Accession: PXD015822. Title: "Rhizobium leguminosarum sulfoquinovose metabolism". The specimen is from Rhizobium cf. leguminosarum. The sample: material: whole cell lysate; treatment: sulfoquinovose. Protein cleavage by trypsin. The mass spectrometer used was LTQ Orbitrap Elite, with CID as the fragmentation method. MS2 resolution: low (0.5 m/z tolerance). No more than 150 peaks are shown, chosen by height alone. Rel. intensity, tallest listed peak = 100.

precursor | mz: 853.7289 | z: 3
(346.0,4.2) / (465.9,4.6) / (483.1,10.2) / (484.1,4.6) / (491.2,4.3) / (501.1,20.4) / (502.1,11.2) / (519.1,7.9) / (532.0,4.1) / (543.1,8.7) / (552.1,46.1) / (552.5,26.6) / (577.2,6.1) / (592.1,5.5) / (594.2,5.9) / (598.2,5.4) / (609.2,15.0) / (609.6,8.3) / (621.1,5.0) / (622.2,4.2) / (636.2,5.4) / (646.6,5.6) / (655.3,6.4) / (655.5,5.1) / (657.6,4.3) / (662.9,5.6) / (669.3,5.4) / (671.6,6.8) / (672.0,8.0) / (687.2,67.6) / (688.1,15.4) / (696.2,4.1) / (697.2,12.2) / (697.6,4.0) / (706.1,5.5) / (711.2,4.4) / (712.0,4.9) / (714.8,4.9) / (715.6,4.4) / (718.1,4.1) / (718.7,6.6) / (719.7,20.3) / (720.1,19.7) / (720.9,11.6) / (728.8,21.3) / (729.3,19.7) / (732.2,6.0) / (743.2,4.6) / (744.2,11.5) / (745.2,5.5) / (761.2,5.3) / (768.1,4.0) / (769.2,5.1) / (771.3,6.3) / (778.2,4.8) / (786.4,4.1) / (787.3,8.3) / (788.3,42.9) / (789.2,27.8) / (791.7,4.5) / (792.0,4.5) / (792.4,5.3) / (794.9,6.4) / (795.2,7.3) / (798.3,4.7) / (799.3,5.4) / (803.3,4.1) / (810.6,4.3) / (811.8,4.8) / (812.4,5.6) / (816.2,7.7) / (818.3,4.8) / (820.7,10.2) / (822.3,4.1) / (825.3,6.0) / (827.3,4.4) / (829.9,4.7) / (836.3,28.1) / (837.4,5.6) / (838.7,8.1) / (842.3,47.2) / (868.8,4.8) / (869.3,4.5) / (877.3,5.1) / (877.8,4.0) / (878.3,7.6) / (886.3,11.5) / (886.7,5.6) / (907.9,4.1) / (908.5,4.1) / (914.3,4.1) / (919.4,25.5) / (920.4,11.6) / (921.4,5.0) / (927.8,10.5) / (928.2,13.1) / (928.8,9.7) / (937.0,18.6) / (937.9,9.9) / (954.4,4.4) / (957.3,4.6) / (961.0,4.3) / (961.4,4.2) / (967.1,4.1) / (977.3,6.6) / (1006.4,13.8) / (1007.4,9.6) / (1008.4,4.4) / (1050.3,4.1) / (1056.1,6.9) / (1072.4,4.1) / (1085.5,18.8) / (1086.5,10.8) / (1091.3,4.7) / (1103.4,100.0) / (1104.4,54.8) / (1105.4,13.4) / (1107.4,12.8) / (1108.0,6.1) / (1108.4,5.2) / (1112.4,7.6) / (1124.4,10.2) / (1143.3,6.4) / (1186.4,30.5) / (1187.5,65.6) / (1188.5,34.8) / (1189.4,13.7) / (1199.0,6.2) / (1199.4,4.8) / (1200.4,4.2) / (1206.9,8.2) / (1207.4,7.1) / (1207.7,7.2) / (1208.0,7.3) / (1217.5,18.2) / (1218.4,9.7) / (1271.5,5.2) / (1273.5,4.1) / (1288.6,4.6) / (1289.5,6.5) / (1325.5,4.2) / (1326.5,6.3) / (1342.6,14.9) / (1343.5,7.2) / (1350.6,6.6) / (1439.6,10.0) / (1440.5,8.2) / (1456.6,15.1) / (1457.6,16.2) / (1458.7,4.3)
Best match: QKEDLFSEFFANPSMTPEDAQK
Confidence: 99%
Alternatives: nothing close
Modified residues: none
Calculated mass: 2558.1635 Da
Precursor error: +0.5 ppm
Backbone bonds with an ion: 10 of 21
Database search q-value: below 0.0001
Residues the ladder does not order: Q1-D4, L5-E8, P17-K22
Ion assignments: [(1103.4, "y10"), (687.2, "y6"), (1104.4, "y10 iso1"), (552.1, "y10^2"), (788.3, "y7"), (789.2, "y7 iso1"), (919.4, "y8"), (728.8, "b12^2"), (501.1, "b4"), (719.7, "b12-H2O^2"), (937.0, "b16^2"), (1217.5, "y11"), (1457.6, "b12 iso1"), (688.1, "y6 iso1"), (1456.6, "b12"), (609.2, "y11^2"), (1342.6, "b11"), (1006.4, "y9"), (1107.4, "b19^2 or b9-NH3"), (920.4, "y8 iso1"), (744.2, "b6-NH3"), (886.3, "b15^2"), (483.1, "b4-H2O"), (1124.4, "b9"), (820.7, "b14^2"), (1439.6, "b12-NH3"), (1218.4, "y11 iso1"), (1007.4, "y9 iso1"), (1206.9, "b21^2 or y21-H2O^2"), (1440.5, "b12-NH3 iso1"), (672.0, "b11^2"), (1343.5, "b11 iso1"), (977.3, "b8"), (771.3, "y7-NH3"), (745.2, "b6-NH3 iso1"), (1271.5, "b10"), (1288.6, "y12")]